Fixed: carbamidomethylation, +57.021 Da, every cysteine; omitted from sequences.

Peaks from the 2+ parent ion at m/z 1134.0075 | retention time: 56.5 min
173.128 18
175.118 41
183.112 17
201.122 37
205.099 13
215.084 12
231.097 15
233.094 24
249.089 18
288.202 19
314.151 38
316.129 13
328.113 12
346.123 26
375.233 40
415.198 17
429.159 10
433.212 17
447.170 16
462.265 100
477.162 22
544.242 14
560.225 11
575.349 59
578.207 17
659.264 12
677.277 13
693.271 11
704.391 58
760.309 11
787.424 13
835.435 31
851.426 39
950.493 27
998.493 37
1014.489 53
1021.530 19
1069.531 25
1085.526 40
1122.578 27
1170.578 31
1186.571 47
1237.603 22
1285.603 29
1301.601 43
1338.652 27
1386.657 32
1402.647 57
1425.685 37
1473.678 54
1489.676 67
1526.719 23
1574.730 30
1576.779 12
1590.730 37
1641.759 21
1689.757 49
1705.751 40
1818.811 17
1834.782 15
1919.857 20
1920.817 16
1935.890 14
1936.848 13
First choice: VTMTEDTSTDTAYM[+15.9949]ELSSLR, probability 99%
Theoretical neutral mass: 2265.9981 Da
Error: +1.0 ppm
Backbone bonds with an ion: 17 of 19
Species: Homo sapiens
Order taken from the database: V1-T2, M3-T4
What each peak is: 173.128 -> a2 | 175.118 -> y1 | 183.112 -> b2-H2O | 201.122 -> b2 | 205.099 -> int TM-CO | 215.084 -> int TM-H2O | 231.097 -> int TE | 233.094 -> int TM | 288.202 -> y2 | 314.151 -> b3-H2O | 328.113 -> int TED-H2O | 346.123 -> int TED | 375.233 -> y3 | 415.198 -> b4-H2O | 433.212 -> b4 | 447.170 -> int TEDT | 462.265 -> y4 | 477.162 -> int MTED | 544.242 -> b5-H2O | 575.349 -> y5 | 659.264 -> b6-H2O | 677.277 -> b6 | 704.391 -> y6 | 760.309 -> b7-H2O | 787.424 -> y7-CH4SO | 851.426 -> y7 | 950.493 -> y8-CH4SO | 1014.489 -> y8 | 1021.530 -> y9-CH4SO | 1085.526 -> y9 | 1122.578 -> y10-CH4SO | 1186.571 -> y10 | 1237.603 -> y11-CH4SO | 1301.601 -> y11 | 1338.652 -> y12-CH4SO | 1402.647 -> y12 | 1425.685 -> y13-CH4SO | 1489.676 -> y13 | 1526.719 -> y14-CH4SO | 1590.730 -> y14 | 1641.759 -> y15-CH4SO | 1705.751 -> y15 | 1834.782 -> y16

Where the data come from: The sample was sourced from Homo sapiens. Serum autoantibodies from pemphigus patients were affinity-purified on the autoantigen desmoglein, and the bound and unbound antibody fractions were sequenced by mass spectrometry. The aim was to define the clonal diversity and variable gene usage of the serum autoantibody response and compare it with genetic (phage display) data. Some patients were sampled repeatedly over years to follow clonal dynamics. Peptides were produced with trypsin as the protease. These are HCD spectra.